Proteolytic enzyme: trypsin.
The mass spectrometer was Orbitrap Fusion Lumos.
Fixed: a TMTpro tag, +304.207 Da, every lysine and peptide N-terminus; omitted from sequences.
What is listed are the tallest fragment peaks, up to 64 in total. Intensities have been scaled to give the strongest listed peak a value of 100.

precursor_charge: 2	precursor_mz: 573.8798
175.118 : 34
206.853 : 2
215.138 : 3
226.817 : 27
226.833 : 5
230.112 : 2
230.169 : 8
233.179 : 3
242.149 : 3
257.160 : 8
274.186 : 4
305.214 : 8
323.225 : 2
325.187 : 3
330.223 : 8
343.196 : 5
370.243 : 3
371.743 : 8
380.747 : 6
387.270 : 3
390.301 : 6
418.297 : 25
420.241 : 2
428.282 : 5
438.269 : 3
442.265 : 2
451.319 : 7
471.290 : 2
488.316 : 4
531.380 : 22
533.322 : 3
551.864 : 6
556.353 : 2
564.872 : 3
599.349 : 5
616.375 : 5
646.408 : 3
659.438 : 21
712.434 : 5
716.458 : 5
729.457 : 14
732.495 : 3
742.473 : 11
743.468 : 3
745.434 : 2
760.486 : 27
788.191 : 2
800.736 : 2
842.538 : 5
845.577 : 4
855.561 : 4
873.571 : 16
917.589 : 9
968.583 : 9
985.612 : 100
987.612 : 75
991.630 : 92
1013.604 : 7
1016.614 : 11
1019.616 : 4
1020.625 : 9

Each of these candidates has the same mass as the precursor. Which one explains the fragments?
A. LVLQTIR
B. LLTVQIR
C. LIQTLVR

LIQTLVR, labeled C. Count the b and y ions that match: 3 for A, 5 for B and 11 for C.

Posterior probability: 99%
Peak labels: {"175.118": "y1", "257.160": "y2-NH3", "274.186": "y2", "305.214": "tag ion", "325.187": "int IQT-H2O", "343.196": "int IQT", "370.243": "y3-NH3", "387.270": "y3", "390.301": "a1", "418.297": "b1", "442.265": "int QTLV", "471.290": "y4-NH3", "488.316": "y4", "531.380": "b2", "564.872": "p-H2O^2", "599.349": "y5-NH3", "616.375": "y5", "659.438": "b3", "712.434": "y6-NH3", "729.457": "y6", "732.495": "a4", "742.473": "b4-H2O", "760.486": "b4", "845.577": "a5", "855.561": "b5-H2O", "873.571": "b5"}